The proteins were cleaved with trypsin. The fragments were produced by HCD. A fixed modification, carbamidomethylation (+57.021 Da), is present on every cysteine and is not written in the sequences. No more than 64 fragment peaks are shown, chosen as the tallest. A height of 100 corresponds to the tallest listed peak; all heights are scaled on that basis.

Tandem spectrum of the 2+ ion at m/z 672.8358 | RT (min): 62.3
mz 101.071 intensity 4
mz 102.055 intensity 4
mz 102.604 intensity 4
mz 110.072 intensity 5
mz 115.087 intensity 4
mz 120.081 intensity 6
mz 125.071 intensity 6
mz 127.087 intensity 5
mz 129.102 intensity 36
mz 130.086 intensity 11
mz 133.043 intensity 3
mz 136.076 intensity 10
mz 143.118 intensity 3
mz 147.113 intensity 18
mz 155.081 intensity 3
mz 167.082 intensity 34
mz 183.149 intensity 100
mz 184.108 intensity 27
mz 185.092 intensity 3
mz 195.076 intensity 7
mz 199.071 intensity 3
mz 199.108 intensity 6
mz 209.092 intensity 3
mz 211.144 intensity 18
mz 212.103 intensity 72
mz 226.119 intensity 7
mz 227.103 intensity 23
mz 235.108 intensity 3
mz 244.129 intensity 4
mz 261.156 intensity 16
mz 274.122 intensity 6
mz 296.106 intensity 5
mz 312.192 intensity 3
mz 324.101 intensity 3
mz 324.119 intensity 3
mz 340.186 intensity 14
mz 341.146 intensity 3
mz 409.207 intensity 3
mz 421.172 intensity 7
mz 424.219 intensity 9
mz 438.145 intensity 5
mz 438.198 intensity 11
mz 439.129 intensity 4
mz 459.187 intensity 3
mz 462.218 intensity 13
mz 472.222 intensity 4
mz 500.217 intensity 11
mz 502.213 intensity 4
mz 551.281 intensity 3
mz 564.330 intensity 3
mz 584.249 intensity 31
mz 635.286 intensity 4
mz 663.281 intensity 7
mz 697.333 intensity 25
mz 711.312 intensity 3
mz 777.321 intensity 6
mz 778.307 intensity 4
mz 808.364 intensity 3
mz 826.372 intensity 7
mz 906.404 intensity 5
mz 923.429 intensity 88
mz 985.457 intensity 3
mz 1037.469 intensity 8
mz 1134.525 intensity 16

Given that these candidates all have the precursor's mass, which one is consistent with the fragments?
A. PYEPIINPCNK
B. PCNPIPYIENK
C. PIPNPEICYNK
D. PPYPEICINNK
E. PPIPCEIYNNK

Which one? C, PIPNPEICYNK. Matched b and y fragment ions: 2 for A, 2 for B, 11 for C, 2 for D and 3 for E.

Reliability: confident
Fragment assignments:
147.113,y1+
261.156,y2+
424.219,y3+
584.249,y4+
697.333,y5+
826.372,y6+
923.429,y7+
462.218,y7++
1037.469,y8+
1134.525,y9+
211.144,b2+
129.102,y1-H2O+
130.086,y1-NH3+
244.129,y2-NH3+
808.364,y6-H2O+
906.404,y7-NH3+
183.149,a2+
184.108,internal PN-CO
199.108,internal PE-CO
209.092,internal PE-H2O
212.103,internal PN
227.103,internal PE
274.122,internal IC
296.106,internal CY-CO
324.101,internal CY
340.186,internal PEI
341.146,internal NPE
438.145,internal CYN
438.198,internal PNPE
500.217,internal PEIC
551.281,internal PNPEI
663.281,internal PEICY
711.312,internal PNPEIC
777.321,internal PEICYN
102.055,E immonium
133.043,C(cam) immonium
136.076,Y immonium